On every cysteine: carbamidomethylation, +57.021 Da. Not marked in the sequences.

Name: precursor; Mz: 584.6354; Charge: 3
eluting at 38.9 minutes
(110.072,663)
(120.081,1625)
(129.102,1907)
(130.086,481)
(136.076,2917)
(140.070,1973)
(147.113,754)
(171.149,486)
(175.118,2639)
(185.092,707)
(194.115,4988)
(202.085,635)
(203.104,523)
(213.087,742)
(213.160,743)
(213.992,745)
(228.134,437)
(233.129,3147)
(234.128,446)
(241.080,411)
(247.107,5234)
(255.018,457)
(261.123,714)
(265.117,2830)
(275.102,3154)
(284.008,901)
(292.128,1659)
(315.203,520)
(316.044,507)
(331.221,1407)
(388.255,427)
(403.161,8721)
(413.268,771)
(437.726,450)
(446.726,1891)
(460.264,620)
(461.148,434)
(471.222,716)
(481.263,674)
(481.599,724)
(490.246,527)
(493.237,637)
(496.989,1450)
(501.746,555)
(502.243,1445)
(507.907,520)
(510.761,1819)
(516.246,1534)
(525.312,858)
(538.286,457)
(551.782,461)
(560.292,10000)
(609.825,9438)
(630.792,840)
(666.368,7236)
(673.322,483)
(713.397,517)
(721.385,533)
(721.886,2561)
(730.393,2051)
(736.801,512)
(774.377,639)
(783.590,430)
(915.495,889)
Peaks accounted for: 175.118 y1 | 331.221 y2 | 460.264 y3 | 446.726 y7^2 | 510.761 y8^2 | 560.292 y9^2 | 609.825 y10^2 | 666.368 y11^2 | 730.393 y12^2 | 673.322 y5-17 | 774.377 y6-17 | 437.726 y7-18^2 | 501.746 y8-18^2 | 502.243 y8-17^2 | 551.782 y9-17^2 | 721.385 y12-18^2 | 721.886 y12-17^2 | 275.102 b2-18 | 403.161 b3-18 | 516.246 b4-18 | 265.117 a2 | 185.092 internal TT-18 | 203.104 internal TT | 213.160 internal LV | 228.134 internal VQ | 292.128 internal YQ | 136.076 imm. Y
Possible identities:
#1 EYQLVVQTTTEERR | high
Precursor mass error: -0.3 ppm; Backbone bonds with an ion: 9 of 13; Organism: Homo sapiens; Neutral mass: 1750.884 Da

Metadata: Origin (species): Homo sapiens. enzyme=trypsin. Ions fragmented via HCD.